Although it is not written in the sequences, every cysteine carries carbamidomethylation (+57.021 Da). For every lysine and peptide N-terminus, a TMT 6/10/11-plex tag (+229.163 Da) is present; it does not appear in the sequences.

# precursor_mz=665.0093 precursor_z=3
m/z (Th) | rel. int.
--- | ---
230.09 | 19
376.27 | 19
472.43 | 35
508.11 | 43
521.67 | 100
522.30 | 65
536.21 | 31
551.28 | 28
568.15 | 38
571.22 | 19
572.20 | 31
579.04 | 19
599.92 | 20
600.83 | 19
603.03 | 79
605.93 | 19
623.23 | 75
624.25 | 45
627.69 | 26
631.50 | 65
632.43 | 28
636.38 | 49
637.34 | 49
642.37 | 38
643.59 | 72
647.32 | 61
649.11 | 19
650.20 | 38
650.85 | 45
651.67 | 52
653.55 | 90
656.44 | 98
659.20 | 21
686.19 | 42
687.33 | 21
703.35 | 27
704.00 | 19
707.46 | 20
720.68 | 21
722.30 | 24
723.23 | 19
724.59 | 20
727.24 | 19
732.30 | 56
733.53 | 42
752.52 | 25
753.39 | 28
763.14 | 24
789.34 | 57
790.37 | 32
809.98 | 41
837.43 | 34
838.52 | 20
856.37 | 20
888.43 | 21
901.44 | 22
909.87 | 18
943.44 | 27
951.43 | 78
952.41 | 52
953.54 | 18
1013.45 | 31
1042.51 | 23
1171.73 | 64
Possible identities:
1) DNLCGPGVNDVSFTLR (99%)
Chemical formula: C82[13C]4H138N23[15N]O28S; Monoisotopic mass: 1991.9938 Da; Precursor error: +6.2 ppm; Intensity explained: 39%; Bonds covered: 10 of 15; Measured neutral mass: 1992.006 Da; Cleavage: one end was not made by the enzyme
Assigned peaks: 521.67: b8++ | 536.21: y4 | 572.20: b3 | 579.04: b9++ | 603.03: y11++ | 623.23: y5 | 631.50: y12++ | 636.38: b10++ | 659.20: p-H2O+++ | 686.19: b11++ | 722.30: y6 | 732.30: b4 | 789.34: b5 | 790.37: b5 13C | 837.43: y7 | 838.52: y7 13C | 909.87: b15++ | 943.44: b7 | 951.43: y8 | 952.41: y8 13C | 1042.51: b8

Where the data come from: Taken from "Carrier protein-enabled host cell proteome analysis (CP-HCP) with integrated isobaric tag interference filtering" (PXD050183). Source species: Escherichia coli. Experimental condition: strain: DH5-alpha; material: cell lysate digest; medium: LB broth. Digested with trypsin. Setup: Orbitrap Fusion, CID. Fragment tolerance: 0.5 m/z.